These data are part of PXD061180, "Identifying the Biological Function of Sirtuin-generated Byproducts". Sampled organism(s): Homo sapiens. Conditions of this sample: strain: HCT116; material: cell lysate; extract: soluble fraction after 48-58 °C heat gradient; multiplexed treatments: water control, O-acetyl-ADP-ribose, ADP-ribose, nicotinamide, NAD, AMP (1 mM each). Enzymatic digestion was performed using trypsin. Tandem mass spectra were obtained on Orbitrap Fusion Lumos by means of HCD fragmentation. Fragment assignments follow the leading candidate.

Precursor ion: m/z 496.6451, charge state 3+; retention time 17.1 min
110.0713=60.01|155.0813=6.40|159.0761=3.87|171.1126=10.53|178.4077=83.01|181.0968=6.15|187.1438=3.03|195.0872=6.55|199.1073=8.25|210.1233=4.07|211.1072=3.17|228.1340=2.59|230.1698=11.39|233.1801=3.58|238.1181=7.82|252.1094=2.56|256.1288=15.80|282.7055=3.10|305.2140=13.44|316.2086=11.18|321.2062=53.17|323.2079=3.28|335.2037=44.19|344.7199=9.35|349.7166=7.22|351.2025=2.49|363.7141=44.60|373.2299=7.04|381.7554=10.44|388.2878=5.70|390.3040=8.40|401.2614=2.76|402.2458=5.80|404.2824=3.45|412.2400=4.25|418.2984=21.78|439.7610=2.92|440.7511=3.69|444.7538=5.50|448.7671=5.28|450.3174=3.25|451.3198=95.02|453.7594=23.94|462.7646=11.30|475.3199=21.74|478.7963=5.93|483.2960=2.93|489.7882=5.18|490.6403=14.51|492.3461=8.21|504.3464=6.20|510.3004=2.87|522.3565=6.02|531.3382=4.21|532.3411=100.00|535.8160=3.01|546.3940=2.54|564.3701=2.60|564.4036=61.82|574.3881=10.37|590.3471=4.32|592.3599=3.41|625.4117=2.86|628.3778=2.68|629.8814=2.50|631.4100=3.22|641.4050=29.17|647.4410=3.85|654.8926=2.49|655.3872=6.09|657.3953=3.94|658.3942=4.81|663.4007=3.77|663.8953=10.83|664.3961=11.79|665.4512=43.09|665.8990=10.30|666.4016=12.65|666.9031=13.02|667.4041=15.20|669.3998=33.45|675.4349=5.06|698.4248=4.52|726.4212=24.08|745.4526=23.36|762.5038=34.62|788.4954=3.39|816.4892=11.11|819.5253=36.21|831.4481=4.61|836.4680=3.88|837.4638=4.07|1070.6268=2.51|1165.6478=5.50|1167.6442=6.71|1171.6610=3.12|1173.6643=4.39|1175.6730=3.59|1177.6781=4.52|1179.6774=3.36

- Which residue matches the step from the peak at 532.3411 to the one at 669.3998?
  Observed difference: 137.0587. Matching residue: histidine (H). Residue mass: 137.0589.

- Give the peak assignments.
  451.3198: y(1) +K[+304.2071]
564.4036: y(2) +L
282.7055: y(2)²⁺
665.4512: y(3) +T
762.5038: y(4) +P
381.7554: y(4)²⁺
819.5253: y(5) +G
478.7963: y(6)²⁺ +H
1070.6268: y(8) +GG
535.8160: y(8)²⁺
418.2984: b(1) +[+304.2071]-I
475.3199: b(2) +G
532.3411: b(3) +G
669.3998: b(4) +H
335.2037: b(4)²⁺
726.4212: b(5) +G
363.7141: b(5)²⁺
412.2400: b(6)²⁺ +P
462.7646: b(7)²⁺ +T
546.3940: y(2)-H2O
647.4410: y(3)-H2O
401.2614: y(5)-H2O²⁺
453.7594: b(7)-H2O²⁺
510.3004: b(8)-H2O²⁺
390.3040: a(1)
504.3464: a(3)
641.4050: a(4)
698.4248: a(5)
490.6403: precursor-H2O³⁺
155.0813: int. GP
171.1126: int. PT-CO
181.0968: int. PT-H2O
195.0872: int. GH
199.1073: int. PT
238.1181: int. GPT-H2O
252.1094: int. GGH
256.1288: int. GPT
110.0713: imm(H)
305.2140: whole tag

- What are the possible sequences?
  [+304.2071]-IGGHGPTLK[+304.2071], probability 99%